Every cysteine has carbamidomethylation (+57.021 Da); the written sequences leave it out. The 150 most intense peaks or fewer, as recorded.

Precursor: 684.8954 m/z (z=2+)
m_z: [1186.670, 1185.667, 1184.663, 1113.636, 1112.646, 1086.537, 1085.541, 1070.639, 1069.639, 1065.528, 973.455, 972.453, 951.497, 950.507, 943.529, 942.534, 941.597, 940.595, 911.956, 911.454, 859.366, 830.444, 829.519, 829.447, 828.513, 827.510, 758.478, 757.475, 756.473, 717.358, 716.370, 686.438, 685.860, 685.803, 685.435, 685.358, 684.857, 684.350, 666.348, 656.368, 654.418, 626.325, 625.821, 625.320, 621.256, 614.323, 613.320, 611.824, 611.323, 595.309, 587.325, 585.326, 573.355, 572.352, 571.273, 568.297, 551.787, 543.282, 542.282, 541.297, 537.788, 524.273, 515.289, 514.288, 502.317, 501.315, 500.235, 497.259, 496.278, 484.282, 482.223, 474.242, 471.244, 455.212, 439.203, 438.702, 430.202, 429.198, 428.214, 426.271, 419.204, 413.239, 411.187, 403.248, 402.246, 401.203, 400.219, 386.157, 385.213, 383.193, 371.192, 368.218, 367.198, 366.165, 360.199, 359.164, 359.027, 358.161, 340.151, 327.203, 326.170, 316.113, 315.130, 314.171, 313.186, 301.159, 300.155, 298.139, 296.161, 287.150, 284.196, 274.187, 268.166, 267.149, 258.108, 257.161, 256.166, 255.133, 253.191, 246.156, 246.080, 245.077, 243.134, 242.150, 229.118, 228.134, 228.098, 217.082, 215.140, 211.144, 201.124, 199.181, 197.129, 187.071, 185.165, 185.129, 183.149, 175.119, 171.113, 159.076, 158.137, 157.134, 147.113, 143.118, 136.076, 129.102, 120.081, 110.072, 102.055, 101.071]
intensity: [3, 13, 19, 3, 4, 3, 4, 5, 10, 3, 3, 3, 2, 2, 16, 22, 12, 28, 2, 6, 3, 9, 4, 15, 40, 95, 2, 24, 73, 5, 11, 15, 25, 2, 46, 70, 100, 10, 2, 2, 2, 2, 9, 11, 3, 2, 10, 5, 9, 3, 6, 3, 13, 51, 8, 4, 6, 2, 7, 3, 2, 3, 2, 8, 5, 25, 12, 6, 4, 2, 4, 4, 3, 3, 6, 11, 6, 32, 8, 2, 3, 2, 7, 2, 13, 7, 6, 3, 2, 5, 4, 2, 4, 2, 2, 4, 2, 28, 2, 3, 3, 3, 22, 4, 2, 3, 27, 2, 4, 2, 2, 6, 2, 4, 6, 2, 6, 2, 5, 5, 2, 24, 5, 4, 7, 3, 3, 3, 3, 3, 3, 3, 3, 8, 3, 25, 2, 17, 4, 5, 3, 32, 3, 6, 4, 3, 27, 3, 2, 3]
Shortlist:
#1 ALDELAALAVQVR | 99%
PTMs: none | Elemental formula: C60H105N17O19 | Error: -0.7 ppm | Share of listed intensity explained: 53% | Bond coverage: 10 of 12 | Protein: ATP phosphoribosyltransferase regulatory subunit (hisZ, Q0K971) | Species: Cupriavidus necator | Precursor neutral mass: 1367.776 Da
Identified fragments:
  175.119 y1 +R
  274.187 y2 +V
  402.246 y3 +Q
  501.315 y4 +V
  572.352 y5 +A
  756.473 y7 +AL
  827.510 y8 +A
  940.595 y9 +L
  1069.639 y10 +E
  1184.663 y11 +D
  185.129 b2 +AL
  300.155 b3 +D
  429.198 b4 +E
  542.282 b5 +L
  613.320 b6 +A
  257.161 y2-NH3
  411.187 b4-H2O
  524.273 b5-H2O
  595.309 b6-H2O
  666.348 b7-H2O
  157.134 a2
  401.203 a4
  514.288 a5
  585.326 a6
  143.118 int(AV-CO)
  171.113 int(AV)
  201.124 int(LD-CO)
  215.140 int(EL-CO)
  217.082 int(DE-CO)
  228.134 int(VQ)
  229.118 int(LD)
  243.134 int(EL)
  245.077 int(DE)
  256.166 int(LAA)
  284.196 int(LAV)
  296.161 int(ELA-H2O)
  314.171 int(ELA)
  327.203 int(VQV)
  340.151 int(LDE-H2O)
  358.161 int(LDE)
  471.244 int(LDEL)
  101.071 immonium Q
  102.055 immonium E
  158.137 a2 iso1
  246.080 int(DE) iso1
  301.159 b3 iso1
  359.164 int(LDE) iso1
  403.248 y3 iso1
  430.202 b4 iso1
  502.317 y4 iso1
  515.289 a5 iso1
  543.282 b5 iso1
  573.355 y5 iso1
  614.323 b6 iso1
  757.475 y7 iso1
  758.478 y7 iso2
  828.513 y8 iso1
  829.519 y8 iso2
  941.597 y9 iso1
  1070.639 y10 iso1
  1185.667 y11 iso1
  1186.670 y11 iso2

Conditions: The sample was prepared from Cupriavidus necator H16. The sample was digested using trypsin. The fragmentation method was HCD, and the measurements were made on Q Exactive HF.